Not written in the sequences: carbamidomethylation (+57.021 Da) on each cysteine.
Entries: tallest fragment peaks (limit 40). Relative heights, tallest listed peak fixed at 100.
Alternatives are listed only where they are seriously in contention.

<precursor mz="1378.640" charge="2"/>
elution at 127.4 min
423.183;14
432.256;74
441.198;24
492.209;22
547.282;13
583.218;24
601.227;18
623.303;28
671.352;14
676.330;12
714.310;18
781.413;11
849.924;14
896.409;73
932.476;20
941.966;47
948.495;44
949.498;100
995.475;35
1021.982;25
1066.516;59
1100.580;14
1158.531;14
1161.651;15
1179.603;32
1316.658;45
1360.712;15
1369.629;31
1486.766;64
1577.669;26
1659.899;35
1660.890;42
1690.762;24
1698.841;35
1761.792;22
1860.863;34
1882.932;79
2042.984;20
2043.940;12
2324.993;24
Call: [Gln->pyro-Glu]-QEVTCLCPSPDGLHLAVGYEDGSIR (confident, 99%)
Modified residues: cyclisation to pyroglutamate on the N-terminus | Theoretical neutral mass: 2755.2582 Da | Source protein: WD repeat-containing protein 3 (WDR3, Q9UNX4) | Location: 66-90 | Protein's organism: Homo sapiens
Interpreted peaks: b4-H2O at 423.183; y4 at 432.256; b4 at 441.198; y5 at 547.282; b5-H2O at 583.218; b5 at 601.227; y6 at 676.330; b6 at 714.310; y16^2 at 849.924; y8 at 896.409; y18^2 at 941.966; y9 at 995.475; y19^2 at 1021.982; y10 at 1066.516; y21^2 at 1158.531; y11 at 1179.603; y12 at 1316.658; precursor-H2O^2 at 1369.629; y14 at 1486.766; b14 at 1577.669; b15 at 1690.762; y16 at 1698.841; b16 at 1761.792; b17 at 1860.863; y18 at 1882.932; b21 at 2324.993

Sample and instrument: The sample material stems from Homo sapiens. Experimental condition: run type: fraction series; material: cell lysate tryptic digest; method: 2D SCX-RP UHPLC-MS/MS, long gradients; fraction: SCX 20 mM salt step. The peptides come from proteins digested with trypsin. Fragmentation was done with HCD.